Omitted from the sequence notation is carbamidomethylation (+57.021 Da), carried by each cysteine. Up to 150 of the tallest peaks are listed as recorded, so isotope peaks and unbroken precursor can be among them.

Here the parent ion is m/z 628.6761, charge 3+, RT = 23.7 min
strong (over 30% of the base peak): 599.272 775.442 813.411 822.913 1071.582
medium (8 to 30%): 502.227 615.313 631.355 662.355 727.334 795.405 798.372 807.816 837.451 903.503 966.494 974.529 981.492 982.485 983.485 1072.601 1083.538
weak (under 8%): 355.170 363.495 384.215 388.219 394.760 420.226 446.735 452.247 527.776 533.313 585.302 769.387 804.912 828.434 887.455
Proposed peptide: LPPSGYPTPAQLEIICK
Conf.: confident
PTMs: only the fixed ones; Formula: C86H138N20O25S; Protein match: Elicitin (ELI025, A0A0E4BYN6); Residues: 56-72; Neutral mass: 1883.006 Da; Order not fixed by the main ion series: L1-G5, P7-T8, I15-K17
Fragment annotation: 420.226 (y3); 533.313 (y4); 662.355 (y5); 775.442 (y6); 388.219 (y6^2); 903.503 (y7); 974.529 (y8); 1071.582 (y9); 452.247 (b5); 615.313 (b6); 813.411 (b8); 981.492 (b10); 527.776 (y9-NH3^2); 828.434 (y15-H2O^2); 795.405 (b8-H2O); 502.227 (int. PPSGY)

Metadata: The sample analysed here came from Pythium sp. PV So7. Cell-free culture filtrate from Sabouraud dextrose broth cultures (7 days), concentrated, separated by SDS-PAGE, gel lanes cut and in-gel trypsin digested; nano-LC C18 (45 min gradient), micrOTOF-Q II data-dependent MS/MS; Mascot search against the Pi-S genome. Protease used: trypsin. These spectra were measured on Bruker Daltonics micrOTOF series.